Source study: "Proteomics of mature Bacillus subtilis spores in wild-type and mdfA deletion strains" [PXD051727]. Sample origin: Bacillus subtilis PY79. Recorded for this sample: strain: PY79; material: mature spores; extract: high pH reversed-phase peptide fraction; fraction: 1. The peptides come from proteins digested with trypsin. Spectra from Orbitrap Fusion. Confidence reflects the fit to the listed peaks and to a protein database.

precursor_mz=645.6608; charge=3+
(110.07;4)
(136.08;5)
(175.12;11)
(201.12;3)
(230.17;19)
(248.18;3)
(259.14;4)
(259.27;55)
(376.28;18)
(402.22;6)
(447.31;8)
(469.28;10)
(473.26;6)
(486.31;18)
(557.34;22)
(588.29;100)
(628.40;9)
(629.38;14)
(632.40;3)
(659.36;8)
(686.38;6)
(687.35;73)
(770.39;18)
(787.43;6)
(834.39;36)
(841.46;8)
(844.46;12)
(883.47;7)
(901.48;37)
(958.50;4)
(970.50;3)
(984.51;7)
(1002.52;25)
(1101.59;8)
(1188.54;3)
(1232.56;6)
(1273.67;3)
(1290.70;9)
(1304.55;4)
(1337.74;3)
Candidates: {"(tmt)-GDADVM(ox)VTGGTEAPLTR": "99%"}
Modifications: a TMT 6/10/11-plex tag on the N-terminus and oxidation on M6 | Theoretical neutral mass: 1933.9618 Da | Intensity explained: 73% | Backbone bonds with an ion: 13 of 16 | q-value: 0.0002 | From protein: 3-oxoacyl-[acyl-carrier-protein] synthase 2 (fabF, O34340) | Position in protein: 181-197 | Order not shown by the fragments: G1-D2, P14-T16
Fragment ions: {"y1": 175.12, "internal VT": 201.12, "tag ion": 230.17, "y2-17": 259.14, "b2": 402.22, "y4-17": 469.28, "b3": 473.26, "y4": 486.31, "y5": 557.34, "b4": 588.29, "a5": 659.36, "y6": 686.38, "b5": 687.35, "b6-64": 770.39, "y7": 787.43, "b6": 834.39, "y8": 844.46, "y9-18": 883.47, "y9": 901.48, "b8-64": 970.50, "y10-18": 984.51, "y10": 1002.52, "y11": 1101.59}